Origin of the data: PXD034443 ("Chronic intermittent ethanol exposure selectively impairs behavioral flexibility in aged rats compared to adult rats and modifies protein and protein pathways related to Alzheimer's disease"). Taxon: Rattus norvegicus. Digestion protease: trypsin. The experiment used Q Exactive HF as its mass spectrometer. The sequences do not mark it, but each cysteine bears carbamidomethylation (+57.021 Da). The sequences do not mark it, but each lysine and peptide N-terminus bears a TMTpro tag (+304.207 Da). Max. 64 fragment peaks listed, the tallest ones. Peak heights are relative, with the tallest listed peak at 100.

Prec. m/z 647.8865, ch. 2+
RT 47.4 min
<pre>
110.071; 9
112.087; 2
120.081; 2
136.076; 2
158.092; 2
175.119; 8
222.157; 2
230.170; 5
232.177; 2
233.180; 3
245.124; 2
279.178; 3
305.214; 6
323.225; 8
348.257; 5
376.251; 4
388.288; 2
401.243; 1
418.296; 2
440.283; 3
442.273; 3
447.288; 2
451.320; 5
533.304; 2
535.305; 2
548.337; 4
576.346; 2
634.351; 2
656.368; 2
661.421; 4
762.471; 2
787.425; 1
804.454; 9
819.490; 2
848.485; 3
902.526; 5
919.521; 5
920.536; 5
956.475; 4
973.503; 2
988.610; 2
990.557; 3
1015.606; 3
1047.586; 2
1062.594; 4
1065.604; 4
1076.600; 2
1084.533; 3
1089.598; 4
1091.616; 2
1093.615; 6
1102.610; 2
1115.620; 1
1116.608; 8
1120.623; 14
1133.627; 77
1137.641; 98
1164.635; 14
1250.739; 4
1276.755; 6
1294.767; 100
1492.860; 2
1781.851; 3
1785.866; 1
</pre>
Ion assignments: {"imm(R-NH3)": 112.087, "y1-NH3": 158.092, "y1": 175.119, "y2-NH3": 245.124, "cleaved tag": 305.214, "a1": 348.257, "b1": 376.251, "b2": 447.288, "y5": 533.304, "b3": 548.337, "y6": 634.351, "b4": 661.421, "b5": 762.471, "b6": 819.490, "y8": 848.485, "b7-H2O": 902.526, "y9": 919.521, "b7": 920.536, "b8-H2O": 1015.606, "precursor": 1294.767}
Call: AATITGTLSR (strong, 90%)
PTMs: only the fixed ones
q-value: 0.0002
Precursor neutral mass: 1293.758 Da